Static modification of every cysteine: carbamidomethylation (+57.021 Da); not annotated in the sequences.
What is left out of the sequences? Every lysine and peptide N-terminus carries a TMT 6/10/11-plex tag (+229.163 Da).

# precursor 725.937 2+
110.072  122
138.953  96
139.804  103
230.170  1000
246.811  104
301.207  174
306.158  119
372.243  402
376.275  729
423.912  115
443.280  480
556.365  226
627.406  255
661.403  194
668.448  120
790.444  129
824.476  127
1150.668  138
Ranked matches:
* AAALAYGLDK	weak
* AAAIAYGLDK	weak
Neutral mass: 1449.859 Da
Identified fragments, assuming the first: y1 376.275, y4 661.403, y5 824.476, y9 1150.668, b1 301.207, b2 372.243, b3 443.280, b4 556.365, b5 627.406, intact tag 230.170

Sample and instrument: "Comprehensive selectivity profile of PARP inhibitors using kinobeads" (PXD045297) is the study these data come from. Species of origin: Homo sapiens. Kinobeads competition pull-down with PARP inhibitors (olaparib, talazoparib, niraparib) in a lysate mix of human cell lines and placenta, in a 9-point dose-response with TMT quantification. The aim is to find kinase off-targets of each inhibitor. Lysate mix (HEK293, K-562, placenta, HepG2) incubated with kinobeads and inhibitor dose series (30 uM start, 5-fold dilution); TMT labelled, no offline fractionation, Orbitrap LC-MS/MS. Recorded for this sample: material: lysate mix of HEK293, K-562, HepG2 cells and placenta; method: kinobeads pull-down, TMT labelled. For digestion, trypsin was used.